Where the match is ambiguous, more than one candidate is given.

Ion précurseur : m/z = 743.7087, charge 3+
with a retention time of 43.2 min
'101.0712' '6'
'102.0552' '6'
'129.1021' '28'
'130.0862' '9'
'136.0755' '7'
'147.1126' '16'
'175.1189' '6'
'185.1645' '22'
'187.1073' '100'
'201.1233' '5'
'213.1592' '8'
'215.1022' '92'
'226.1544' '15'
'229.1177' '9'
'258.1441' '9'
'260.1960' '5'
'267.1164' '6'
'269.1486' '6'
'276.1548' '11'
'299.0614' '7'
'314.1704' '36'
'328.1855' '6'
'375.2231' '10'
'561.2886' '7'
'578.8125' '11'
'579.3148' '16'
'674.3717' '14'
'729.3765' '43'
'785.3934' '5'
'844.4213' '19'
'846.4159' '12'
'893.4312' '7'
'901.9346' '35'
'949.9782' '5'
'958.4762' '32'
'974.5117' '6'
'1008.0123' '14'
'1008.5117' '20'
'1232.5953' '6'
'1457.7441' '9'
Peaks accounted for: 102.0552 immonium E; 129.1021 y1-H2O; 130.0862 y1-NH3; 147.1126 y1; 185.1645 int. VI-CO; 187.1073 a2; 201.1233 int. ID-CO; 213.1592 int. VI; 215.1022 b2; 226.1544 int. PK; 229.1177 int. ID; 258.1441 y2-H2O; 276.1548 y2; 314.1704 b3; 328.1855 int. VID; 375.2231 y3; 561.2886 y5; 674.3717 y6; 729.3765 y13^2; 844.4213 y15^2; 846.4159 y8; 901.9346 y16^2; 958.4762 y17^2; 974.5117 y9; 1008.0123 y18^2; 1008.5117 y18^2 M+1; 1232.5953 y11; 1457.7441 y13
Peptide call: DVVIDTEPKEEKGDLGEVEK, 0.99
Monoisotopic mass: 2228.1060 Da
Precursor error: -0.8 ppm
Matched intensity: 87%
Source protein: Protein FRG1 homolog (FRG1, Q9VWA8)
Protein positions: 192-211
Species: Drosophila melanogaster

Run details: The sample derives from Drosophila melanogaster. The proteins had been digested by trypsin. The measurements used Q Exactive as the mass spectrometer and HCD for fragmentation.